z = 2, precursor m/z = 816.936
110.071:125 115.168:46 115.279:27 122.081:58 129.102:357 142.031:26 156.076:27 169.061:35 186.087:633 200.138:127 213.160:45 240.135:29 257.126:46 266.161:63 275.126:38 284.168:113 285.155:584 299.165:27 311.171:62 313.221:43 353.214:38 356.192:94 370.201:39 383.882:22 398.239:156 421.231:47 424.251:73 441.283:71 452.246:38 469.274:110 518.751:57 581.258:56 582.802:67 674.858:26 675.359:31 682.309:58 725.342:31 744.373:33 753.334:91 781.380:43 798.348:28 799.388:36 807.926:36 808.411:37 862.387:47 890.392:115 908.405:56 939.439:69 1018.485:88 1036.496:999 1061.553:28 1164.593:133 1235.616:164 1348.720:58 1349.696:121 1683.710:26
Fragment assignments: 110.071 imm(H) | 129.102 y1-H2O | 169.061 b2-NH3 | 186.087 b2 | 200.138 AK internal | 213.160 VL internal | 266.161 y2-H2O | 275.126 HH internal | 284.168 y2 | 285.155 b3 | 313.221 LAK internal | 398.239 b4 | 421.231 y3 | 441.283 a5 | 452.246 b5-NH3 | 469.274 b5 | 518.751 y9++ | 581.258 y4 | 582.802 y10++ | 674.858 y12++ | 675.359 b13++ | 682.309 y5 | 781.380 y6 | 807.926 parent-H2O++ | 808.411 parent-NH3++ | 939.439 y8 | 1018.485 y9-H2O | 1036.496 y9 | 1164.593 y10 | 1235.616 y11 | 1348.720 y12 | 1349.696 b13
Likeliest peptide: GQVLAKPGTVTC(cam)HHK
Confidence: near certain, 99%
Modifications: carbamidomethylation on C12
Chemical formula: C70H117N23O20S
Intensity explained: 81%
Bonds covered: 11 of 14
Residues whose order the peaks leave open: G1-Q2, G8-T9, H14-K15

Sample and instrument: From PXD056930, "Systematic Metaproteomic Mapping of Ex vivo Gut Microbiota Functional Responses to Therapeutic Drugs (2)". Sample conditions: organism: human gut metagenome; material: feces (ex vivo cultured gut microbiota). The digest was prepared with trypsin. The spectra come from Orbitrap Exploris 480, and fragmentation was by HCD.